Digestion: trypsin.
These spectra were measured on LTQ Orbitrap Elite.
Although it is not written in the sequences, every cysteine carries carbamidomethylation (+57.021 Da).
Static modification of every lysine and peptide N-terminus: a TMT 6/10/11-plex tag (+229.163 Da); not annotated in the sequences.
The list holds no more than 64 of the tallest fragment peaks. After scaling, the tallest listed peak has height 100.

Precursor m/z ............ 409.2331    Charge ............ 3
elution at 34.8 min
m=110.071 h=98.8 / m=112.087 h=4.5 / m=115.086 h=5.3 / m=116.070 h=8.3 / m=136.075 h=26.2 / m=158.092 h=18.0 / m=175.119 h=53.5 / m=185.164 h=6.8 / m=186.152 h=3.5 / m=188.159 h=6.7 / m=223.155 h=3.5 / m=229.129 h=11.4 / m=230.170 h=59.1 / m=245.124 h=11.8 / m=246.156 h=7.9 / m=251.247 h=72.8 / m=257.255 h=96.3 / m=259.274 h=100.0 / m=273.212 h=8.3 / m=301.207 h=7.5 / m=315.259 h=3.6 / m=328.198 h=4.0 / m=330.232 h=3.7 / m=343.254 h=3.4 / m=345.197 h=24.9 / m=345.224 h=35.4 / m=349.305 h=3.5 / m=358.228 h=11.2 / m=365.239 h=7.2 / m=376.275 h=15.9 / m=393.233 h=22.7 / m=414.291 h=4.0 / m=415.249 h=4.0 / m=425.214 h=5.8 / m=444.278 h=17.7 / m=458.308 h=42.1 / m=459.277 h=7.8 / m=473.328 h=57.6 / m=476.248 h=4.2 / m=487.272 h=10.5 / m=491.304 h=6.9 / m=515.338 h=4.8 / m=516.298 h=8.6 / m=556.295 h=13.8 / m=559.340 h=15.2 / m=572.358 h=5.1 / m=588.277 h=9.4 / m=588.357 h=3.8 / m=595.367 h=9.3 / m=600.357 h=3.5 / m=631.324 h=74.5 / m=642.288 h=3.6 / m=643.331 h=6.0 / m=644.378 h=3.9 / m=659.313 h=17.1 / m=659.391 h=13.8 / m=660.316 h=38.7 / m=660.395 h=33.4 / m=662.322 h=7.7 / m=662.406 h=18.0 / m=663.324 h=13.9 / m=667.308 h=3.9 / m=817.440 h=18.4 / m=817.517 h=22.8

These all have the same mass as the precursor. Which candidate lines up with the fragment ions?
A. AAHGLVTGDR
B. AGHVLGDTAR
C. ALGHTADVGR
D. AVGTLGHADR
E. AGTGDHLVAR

E
Number of matched b and y ions: 2 for A, 4 for B, 3 for C, 2 for D and 10 for E.

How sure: very strong
Peak labels:
  110.071 immonium H
  631.324 b5
  230.170 tag ion
  175.119 y1
  458.308 y4
  345.224 y3
  158.092 y1-NH3
  229.129 y2-NH3
  358.228 b2
  595.367 y5
  516.298 b4
  273.212 a1
  246.156 y2
  459.277 b3
  301.207 b1
  112.087 immonium R-NH3
  328.198 y3-NH3
  330.232 a2